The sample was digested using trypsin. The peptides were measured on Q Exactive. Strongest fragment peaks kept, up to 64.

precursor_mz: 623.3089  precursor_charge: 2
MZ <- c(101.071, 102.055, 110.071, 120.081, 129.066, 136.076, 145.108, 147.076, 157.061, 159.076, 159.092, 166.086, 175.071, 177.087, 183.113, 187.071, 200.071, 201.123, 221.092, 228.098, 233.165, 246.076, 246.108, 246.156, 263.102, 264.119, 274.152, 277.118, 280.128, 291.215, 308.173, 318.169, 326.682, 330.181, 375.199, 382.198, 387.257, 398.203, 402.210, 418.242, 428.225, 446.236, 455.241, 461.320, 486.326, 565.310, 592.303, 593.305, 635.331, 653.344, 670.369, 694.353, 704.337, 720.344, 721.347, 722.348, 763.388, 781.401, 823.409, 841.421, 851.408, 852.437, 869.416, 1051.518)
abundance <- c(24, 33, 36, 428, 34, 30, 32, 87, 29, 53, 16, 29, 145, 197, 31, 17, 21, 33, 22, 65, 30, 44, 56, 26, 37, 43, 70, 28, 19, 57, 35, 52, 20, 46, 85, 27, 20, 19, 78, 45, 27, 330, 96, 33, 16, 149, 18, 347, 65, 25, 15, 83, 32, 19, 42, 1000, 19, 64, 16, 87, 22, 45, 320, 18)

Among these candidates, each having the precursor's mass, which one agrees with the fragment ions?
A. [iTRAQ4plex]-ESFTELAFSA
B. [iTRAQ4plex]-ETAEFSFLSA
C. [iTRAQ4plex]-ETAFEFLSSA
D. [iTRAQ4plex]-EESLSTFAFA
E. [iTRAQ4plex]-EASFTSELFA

Option C, [iTRAQ4plex]-ETAFEFLSSA. Ion types: b and y; matched: 2 for A, 5 for B, 8 for C, 1 for D and 1 for E.

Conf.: confident, 99%
Annotation: y2 +SA 177.087 | y3 +S 264.119 | b1 +[iTRAQ4plex]-E 274.152 | b2 +T 375.199 | b3 +A 446.236 | b4 +F 593.305 | b5 +E 722.348 | b6 +F 869.416 | y2-H2O 159.076 | y3-H2O 246.108 | b3-H2O 428.225 | b5-H2O 704.337 | b6-H2O 851.408 | b8-H2O 1051.518 | a1 246.156 | a3 418.242 | a4 565.310 | a5 694.353 | a6 841.421 | int(SS-CO) 147.076 | int(SS-H2O) 157.061 | int(SS) 175.071 | int(LS-H2O) 183.113 | int(LS) 201.123 | int(FE) 277.118 | imm(E) 102.055 | imm(F) 120.081 | intact tag 145.108